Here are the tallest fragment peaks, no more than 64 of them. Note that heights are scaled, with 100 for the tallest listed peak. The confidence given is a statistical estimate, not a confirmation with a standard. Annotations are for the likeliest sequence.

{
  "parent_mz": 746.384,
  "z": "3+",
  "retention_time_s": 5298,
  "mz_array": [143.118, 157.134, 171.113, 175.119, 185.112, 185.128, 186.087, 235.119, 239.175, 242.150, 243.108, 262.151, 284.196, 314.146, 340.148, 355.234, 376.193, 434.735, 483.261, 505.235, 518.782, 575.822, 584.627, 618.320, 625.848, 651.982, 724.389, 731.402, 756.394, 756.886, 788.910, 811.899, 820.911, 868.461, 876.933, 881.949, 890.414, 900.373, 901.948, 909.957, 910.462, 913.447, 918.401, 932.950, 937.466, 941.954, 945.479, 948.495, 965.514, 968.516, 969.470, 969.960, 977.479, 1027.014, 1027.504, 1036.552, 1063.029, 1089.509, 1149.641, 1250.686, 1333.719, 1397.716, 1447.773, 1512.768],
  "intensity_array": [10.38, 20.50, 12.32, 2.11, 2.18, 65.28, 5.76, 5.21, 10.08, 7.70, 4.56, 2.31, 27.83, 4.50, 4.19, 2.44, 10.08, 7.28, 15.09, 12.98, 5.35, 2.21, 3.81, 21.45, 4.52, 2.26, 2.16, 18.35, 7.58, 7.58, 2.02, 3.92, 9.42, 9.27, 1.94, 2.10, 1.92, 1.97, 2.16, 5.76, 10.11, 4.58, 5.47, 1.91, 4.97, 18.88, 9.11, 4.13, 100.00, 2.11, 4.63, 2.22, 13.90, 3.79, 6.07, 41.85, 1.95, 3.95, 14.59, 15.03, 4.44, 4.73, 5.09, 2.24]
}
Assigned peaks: {"y1": 175.119, "y2": 262.151, "y3": 376.193, "y4": 505.235, "y5": 618.320, "y6": 731.402, "y7": 868.461, "y7(2+)": 434.735, "y8": 965.514, "y8(2+)": 483.261, "y9": 1036.552, "y9(2+)": 518.782, "y10": 1149.641, "y11": 1250.686, "y11(2+)": 625.848, "y12": 1397.716, "y13(2+)": 756.394, "y14(2+)": 820.911, "y16(2+)": 913.447, "y17(2+)": 941.954, "y18(2+)": 977.479, "y18(3+)": 651.982, "y19(2+)": 1027.014, "b2": 185.128, "b3": 284.196, "b4": 355.234, "y8-NH3": 948.495, "y12-CH4SO": 1333.719, "y13-CH4SO": 1447.773, "y13-CH4SO(2+)": 724.389, "y14-CH4SO(2+)": 788.910, "y14-H2O(2+)": 811.899, "y17-CH4SO(2+)": 909.957, "y17-H2O(2+)": 932.950, "y18-CH4SO(2+)": 945.479, "a2": 157.134, "int AV-CO": 143.118, "int AV": 171.113, "int GQ": 186.087, "int PH": 235.119, "int AVA": 242.150, "int GGQ": 243.108, "int AGGQ": 314.146, "y17-CH4SO(2+)+i": 910.462}
Proposed peptide: IAVAGGQENM[Oxidation]TLAPHLLENSR
Reliability: 0.99
Elemental formula: C94H157N29O32S
Bonds covered: 18 of 20
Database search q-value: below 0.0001
Measured neutral mass: 2236.130 Da

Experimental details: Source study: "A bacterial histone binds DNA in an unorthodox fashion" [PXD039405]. Recorded for this sample: organism: Bdellovibrio bacteriovorus; material: cells; extract: whole cell extract; method: Q Exactive, HCD, 120 min gradient. The peptides come from proteins digested with trypsin. Precursors were fragmented using HCD.